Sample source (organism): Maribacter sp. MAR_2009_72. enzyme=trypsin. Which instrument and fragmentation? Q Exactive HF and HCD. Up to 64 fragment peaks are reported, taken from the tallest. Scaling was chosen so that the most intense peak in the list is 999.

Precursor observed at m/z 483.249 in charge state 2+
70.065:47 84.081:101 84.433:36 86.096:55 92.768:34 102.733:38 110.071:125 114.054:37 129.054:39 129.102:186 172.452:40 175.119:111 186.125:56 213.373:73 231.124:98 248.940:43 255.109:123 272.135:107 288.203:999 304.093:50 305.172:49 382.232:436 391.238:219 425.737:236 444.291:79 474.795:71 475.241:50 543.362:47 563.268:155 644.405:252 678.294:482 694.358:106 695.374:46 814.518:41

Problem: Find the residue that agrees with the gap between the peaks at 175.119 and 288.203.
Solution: A residue mass of 113.084, that of leucine or isoleucine (L/I), matches the observed gap of 113.084.

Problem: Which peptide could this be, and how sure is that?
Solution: DRPGHDLR
Conf.: 0.98

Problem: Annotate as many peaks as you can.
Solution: 70.065 imm P; 86.096 imm L/I; 110.071 imm H; 175.119 y1; 255.109 b2-NH3; 272.135 b2; 288.203 y2; 425.737 y7²⁺; 563.268 b5; 678.294 b6; 694.358 y6